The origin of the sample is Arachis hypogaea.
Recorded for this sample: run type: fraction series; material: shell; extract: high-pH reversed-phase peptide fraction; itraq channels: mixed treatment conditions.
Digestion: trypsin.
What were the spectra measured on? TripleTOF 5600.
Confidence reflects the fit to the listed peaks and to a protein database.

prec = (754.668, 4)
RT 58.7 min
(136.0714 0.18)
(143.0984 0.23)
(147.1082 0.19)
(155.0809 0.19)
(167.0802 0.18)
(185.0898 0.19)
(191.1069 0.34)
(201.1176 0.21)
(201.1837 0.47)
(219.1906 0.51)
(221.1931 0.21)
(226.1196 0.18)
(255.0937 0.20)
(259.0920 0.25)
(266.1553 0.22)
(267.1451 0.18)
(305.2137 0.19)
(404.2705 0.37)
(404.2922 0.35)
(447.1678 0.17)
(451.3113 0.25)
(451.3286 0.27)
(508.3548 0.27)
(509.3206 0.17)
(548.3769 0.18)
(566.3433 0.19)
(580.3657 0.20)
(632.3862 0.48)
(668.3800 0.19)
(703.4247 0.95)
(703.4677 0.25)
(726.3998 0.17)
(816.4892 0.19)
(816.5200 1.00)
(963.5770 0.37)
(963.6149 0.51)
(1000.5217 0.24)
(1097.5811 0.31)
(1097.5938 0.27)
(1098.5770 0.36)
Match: (itraq8)-VLDALFPSVLGGTC(cam)AIPGAFGC(cam)GK(itraq8) [0.90]
PTMs: an iTRAQ 8-plex tag on the N-terminus, carbamidomethylation on C14, carbamidomethylation on C22 and an iTRAQ 8-plex tag on K24 | Elemental formula: C122[13C]14H219N33[15N]2O37S2 | Explained intensity: 38% | Bonds covered: 8 of 23 | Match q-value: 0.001 | Protein match: V-type proton ATPase catalytic subunit A (Ahy_A04g021649, A0A445DLJ6) | Residues: 319-342 | Neutral mass: 3014.643 Da | Order taken from the database: V1-D3, P7-I16, G18-G21, C22-G23
Ion assignments: {"451.3113": "y1", "668.3800": "y3", "1000.5217": "y7", "1097.5811": "y8", "632.3862": "b3", "703.4247": "b4", "816.5200": "b5", "963.5770": "b6", "226.1196": "int PGA", "305.2137": "whole tag", "1098.5770": "y8 isotope"}